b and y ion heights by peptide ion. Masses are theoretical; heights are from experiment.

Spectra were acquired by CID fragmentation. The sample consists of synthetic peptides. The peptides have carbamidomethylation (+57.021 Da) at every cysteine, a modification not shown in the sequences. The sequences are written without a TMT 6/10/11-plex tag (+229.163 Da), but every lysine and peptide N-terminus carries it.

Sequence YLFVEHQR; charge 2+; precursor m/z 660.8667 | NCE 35
{303.178, 5%} = y2
{393.234, 37%} = b1
{440.236, 71%} = y3
{506.318, 34%} = b2
{509.782, 17%} = b6++
{569.279, 13%} = y4
{573.811, 41%} = b7++
{653.386, 23%} = b3
{668.347, 12%} = y5
{752.454, 32%} = b4
{815.416, 46%} = y6
{881.497, 100%} = b5
{928.500, 51%} = y7
{1018.556, 19%} = b6
{1146.615, 17%} = b7

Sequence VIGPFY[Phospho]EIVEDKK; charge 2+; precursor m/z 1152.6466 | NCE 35
{329.239, 4%} = b1
{376.276, 17%} = y1
{442.323, 22%} = b2
{499.344, 13%} = b3
{595.381, 5%} = y6++
{596.397, 2%} = b4
{659.903, 5%} = y7++
{733.534, 100%} = y2
{743.465, 11%} = b5
{781.418, 9%} = y8++
{848.561, 25%} = y3
{854.952, 14%} = y9++
{903.478, 12%} = y10++
{931.989, 30%} = y11++
{977.603, 26%} = y4
{986.495, 15%} = b6
{988.531, 56%} = y12++
{1076.672, 35%} = y5
{1115.538, 15%} = b7
{1189.756, 9%} = y6
{1228.622, 20%} = b8
{1318.798, 8%} = y7
{1327.690, 24%} = b9
{1456.733, 13%} = b10
{1561.828, 2%} = y8
{1571.760, 76%} = b11
{1708.896, 2%} = y9
{1805.949, 7%} = y10
{1862.971, 17%} = y11
{1929.017, 6%} = b12
{1976.055, 8%} = y12

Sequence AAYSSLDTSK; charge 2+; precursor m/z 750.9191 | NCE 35
{301.207, 16%} = b1
{372.244, 26%} = b2
{376.276, 14%} = y1
{463.308, 13%} = y2
{535.308, 26%} = b3
{564.355, 100%} = y3
{565.301, 18%} = y8++
{622.340, 17%} = b4
{679.382, 24%} = y4
{709.372, 14%} = b5
{792.466, 13%} = y5
{822.456, 11%} = b6
{879.498, 22%} = y6
{937.483, 94%} = b7
{966.531, 35%} = y7
{1038.531, 8%} = b8
{1125.562, 5%} = b9
{1129.594, 22%} = y8
{1200.631, 22%} = y9

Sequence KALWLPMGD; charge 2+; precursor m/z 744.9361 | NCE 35
{322.107, 3%} = y3
{419.159, 40%} = y4
{479.318, 38%} = b4++
{532.244, 10%} = y5
{535.860, 100%} = b5++
{584.386, 11%} = b6++
{587.428, 6%} = b1
{649.907, 36%} = b7++
{658.465, 6%} = b2
{678.417, 14%} = b8++
{718.323, 1%} = y6
{771.549, 12%} = b3
{957.629, 32%} = b4
{1070.713, 87%} = b5

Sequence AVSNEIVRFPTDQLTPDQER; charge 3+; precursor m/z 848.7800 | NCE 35
{301.207, 2%} = b1
{400.276, 2%} = b2
{432.220, 15%} = y3
{487.308, 1%} = b3
{549.827, 6%} = b8++
{551.262, 1%} = y9++
{601.351, 2%} = b4
{623.361, 2%} = b9++
{644.300, 4%} = y5
{722.411, 2%} = b11++
{730.393, 10%} = b5
{745.348, 3%} = y6
{779.925, 100%} = b12++
{801.897, 1%} = y13++
{900.496, 4%} = b14++
{907.973, 8%} = y15++
{942.546, 8%} = b7
{951.020, 12%} = b15++
{972.495, 2%} = y16++
{986.490, 30%} = y8
{1029.516, 2%} = y17++
{1057.060, 17%} = b17++
{1073.032, 3%} = y18++
{1098.647, 1%} = b8
{1101.517, 1%} = y9
{1121.089, 1%} = b18++
{1122.566, 4%} = y19++
{1185.611, 9%} = b19++
{1299.618, 4%} = y11
{1446.686, 2%} = y12

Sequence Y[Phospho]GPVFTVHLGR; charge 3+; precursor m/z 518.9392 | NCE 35
{173.116, 2%} = y3++
{175.119, 3%} = y1
{232.140, 10%} = y2
{241.645, 22%} = y4++
{291.180, 9%} = y5++
{341.703, 15%} = y6++
{345.224, 25%} = y3
{415.238, 69%} = y7++
{464.772, 4%} = y8++
{473.200, 8%} = b1
{482.283, 73%} = y4
{513.298, 79%} = y9++
{530.221, 16%} = b2
{581.352, 28%} = y5
{605.797, 18%} = b8++
{627.274, 4%} = b3
{662.339, 11%} = b9++
{682.399, 34%} = y6
{690.849, 5%} = b10++
{726.343, 100%} = b4
{829.468, 15%} = y7
{873.411, 17%} = b5
{928.536, 1%} = y8
{974.459, 4%} = b6
{1073.527, 2%} = b7

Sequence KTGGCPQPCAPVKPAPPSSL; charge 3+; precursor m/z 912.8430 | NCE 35
{403.219, 3%} = y4
{481.778, 7%} = b5++
{500.271, 52%} = y5
{530.305, 2%} = b6++
{587.428, 3%} = b1
{594.334, 65%} = b7++
{611.374, 5%} = y10++
{646.892, 2%} = y11++
{668.361, 17%} = y7
{722.876, 31%} = b9++
{745.497, 3%} = b3
{758.394, 41%} = b10++
{775.434, 36%} = y13++
{802.519, 2%} = b4
{806.921, 1%} = b11++
{856.455, 13%} = b12++
{887.990, 9%} = y15++
{962.549, 14%} = b5
{1025.027, 1%} = y18++
{1025.619, 11%} = y8
{1035.084, 88%} = b13++
{1083.610, 1%} = b14++
{1119.129, 100%} = b15++
{1124.688, 2%} = y9
{1187.661, 36%} = b7
{1221.740, 38%} = y10
{1292.778, 7%} = y11
{1444.744, 1%} = b9
{1452.808, 1%} = y12
{1515.781, 7%} = b10
{1549.861, 14%} = y13
{1711.902, 1%} = b12

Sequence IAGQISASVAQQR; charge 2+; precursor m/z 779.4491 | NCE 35
{303.178, 3%} = y2
{343.254, 42%} = b1
{344.690, 3%} = y6++
{380.209, 2%} = y7++
{414.291, 35%} = b2
{431.236, 5%} = y3
{471.313, 16%} = b3
{502.273, 16%} = y4
{572.807, 2%} = y11++
{599.371, 51%} = b4
{601.342, 7%} = y5
{688.374, 19%} = y6
{712.456, 43%} = b5
{759.411, 19%} = y7
{799.488, 13%} = b6
{846.443, 64%} = y8
{870.525, 18%} = b7
{957.557, 18%} = b8
{959.527, 36%} = y9
{1056.625, 14%} = b9
{1087.585, 16%} = y10
{1127.662, 25%} = b10
{1144.607, 60%} = y11
{1215.644, 100%} = y12
{1255.721, 13%} = b11
{1383.779, 14%} = b12

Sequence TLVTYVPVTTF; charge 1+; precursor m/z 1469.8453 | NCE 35
{444.302, 5%} = b2
{543.370, 11%} = b3
{564.303, 2%} = y5
{644.418, 15%} = b4
{807.481, 40%} = b5
{906.550, 100%} = b6
{1003.603, 2%} = b7
{1102.671, 10%} = b8
{1203.719, 6%} = b9
{1304.766, 3%} = b10

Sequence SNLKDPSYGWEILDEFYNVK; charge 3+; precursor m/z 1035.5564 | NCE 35
{376.276, 18%} = y1
{431.245, 4%} = b2
{451.297, 4%} = b4++
{475.344, 9%} = y2
{508.811, 90%} = b5++
{544.329, 3%} = b3
{557.337, 2%} = b6++
{572.298, 2%} = y7++
{589.387, 19%} = y3
{600.853, 6%} = b7++
{682.385, 11%} = b8++
{710.895, 17%} = b9++
{752.450, 34%} = y4
{803.935, 21%} = b10++
{842.943, 2%} = y11++
{868.456, 100%} = b11++
{871.454, 1%} = y12++
{899.519, 30%} = y5
{901.587, 11%} = b4
{924.998, 74%} = b12++
{981.540, 42%} = b13++
{996.501, 1%} = y14++
{1016.614, 50%} = b5
{1028.561, 1%} = y6
{1039.054, 23%} = b14++
{1102.541, 1%} = y16++
{1103.575, 46%} = b15++
{1143.588, 35%} = y7
{1177.109, 32%} = b16++
{1200.699, 3%} = b7
{1256.672, 30%} = y8
{1258.641, 23%} = b17++
{1281.170, 2%} = y17++
{1315.663, 18%} = b18++
{1337.712, 4%} = y18++
{1363.762, 4%} = b8
{1365.197, 11%} = b19++
{1369.756, 13%} = y9
{1394.734, 2%} = y19++
{1420.784, 3%} = b9
{1498.799, 6%} = y10
{1606.863, 2%} = b10
{1684.878, 1%} = y11
{1735.906, 2%} = b11
{1741.900, 4%} = y12
{1848.990, 1%} = b12

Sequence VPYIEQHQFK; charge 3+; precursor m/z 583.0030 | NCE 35
{326.205, 1%} = y3++
{329.239, 22%} = b1
{376.276, 35%} = y1
{394.734, 36%} = y4++
{458.764, 7%} = y5++
{523.344, 100%} = y2
{548.803, 47%} = b7++
{589.355, 14%} = b3
{612.832, 80%} = b8++
{651.403, 72%} = y3
{686.367, 10%} = b9++
{702.439, 27%} = b4
{709.885, 34%} = y9++
{788.462, 19%} = y4
{831.481, 50%} = b5
{916.520, 2%} = y5
{959.540, 50%} = b6
{1045.563, 2%} = y6
{1096.599, 4%} = b7

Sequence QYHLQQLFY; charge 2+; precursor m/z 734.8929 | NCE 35
{329.150, 3%} = y2
{386.221, 1%} = b4++
{450.250, 11%} = b5++
{514.280, 67%} = b6++
{521.292, 2%} = b2
{570.292, 4%} = y4
{570.822, 100%} = b7++
{644.356, 58%} = b8++
{658.351, 7%} = b3
{698.351, 1%} = y5
{771.435, 10%} = b4
{899.494, 11%} = b5
{948.494, 1%} = y7
{1027.552, 3%} = b6
{1140.636, 2%} = b7